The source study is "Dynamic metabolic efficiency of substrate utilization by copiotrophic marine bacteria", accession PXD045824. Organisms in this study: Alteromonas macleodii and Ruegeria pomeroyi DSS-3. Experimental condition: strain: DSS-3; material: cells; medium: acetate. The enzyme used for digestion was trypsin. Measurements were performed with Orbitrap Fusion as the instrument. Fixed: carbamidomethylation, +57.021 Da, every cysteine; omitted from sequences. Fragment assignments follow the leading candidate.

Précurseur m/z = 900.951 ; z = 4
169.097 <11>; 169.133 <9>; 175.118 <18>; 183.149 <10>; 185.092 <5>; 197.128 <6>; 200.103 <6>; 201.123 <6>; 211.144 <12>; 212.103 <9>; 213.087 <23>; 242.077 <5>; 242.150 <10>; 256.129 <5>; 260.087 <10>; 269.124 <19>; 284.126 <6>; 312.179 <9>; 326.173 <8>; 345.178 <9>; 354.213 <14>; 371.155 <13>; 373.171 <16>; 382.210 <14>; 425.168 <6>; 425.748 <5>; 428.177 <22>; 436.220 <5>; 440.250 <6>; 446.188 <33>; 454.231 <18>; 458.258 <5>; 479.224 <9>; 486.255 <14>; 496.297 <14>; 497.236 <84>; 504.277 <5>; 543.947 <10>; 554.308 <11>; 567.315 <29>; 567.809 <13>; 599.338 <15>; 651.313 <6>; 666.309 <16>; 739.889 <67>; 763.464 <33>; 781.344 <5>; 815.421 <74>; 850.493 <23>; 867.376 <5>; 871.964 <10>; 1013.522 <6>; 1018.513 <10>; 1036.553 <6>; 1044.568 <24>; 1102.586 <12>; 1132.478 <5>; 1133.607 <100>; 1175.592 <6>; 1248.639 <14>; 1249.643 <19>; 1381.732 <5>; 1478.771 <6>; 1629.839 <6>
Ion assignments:
- 1133.607: y11
- 497.236: int(PGGGID)
- 815.421: y17^2+
- 763.464: y7
- 567.315: y11^2+
- 213.087: int(DP)
- 850.493: y8
- 269.124: int(PGGG)
- 1249.643: y12 M+1
- 454.231: int(PDLQ)
- 175.118: y1
- 373.171: b4
- 666.309: int(PDPDLQ)
- 599.338: b6
- 1248.639: y12
- 486.255: b5
- 496.297: y4
- 382.210: int(PGGGI)
- 371.155: int(PGES)
- 211.144: int(LP)
- 183.149: int(LP-CO)
- 871.964: y18^2+
- 260.087: b3
- 543.947: y17^3+
- 242.150: int(LQ)
- 312.179: y2
- 212.103: int(PGG)
- 345.178: a4
- 169.133: int(PV-CO)
- 326.173: int(PDL)
- 425.168: int(DPDP)
- 284.126: int(PGE)
- 1629.839: y17
- 197.128: int(PV)
- 1036.553: y10
- 185.092: int(SP)
- 425.748: y8^2+
- 458.258: a5
- 242.077: b3-H2O
Best candidate: GSDLLLTSQYDPDPDLQLPGGGIDPGESPVAALHR
Certainty: 0.90
Chemical formula: C157H246N42O55 | Monoisotopic mass: 3599.7744 Da | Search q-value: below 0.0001 | From protein: Hydrolase, NUDIX family (SPO0023, Q5LWH8) | Residues: 28-62 | Organism: Ruegeria pomeroyi | Measured neutral mass: 3599.775 Da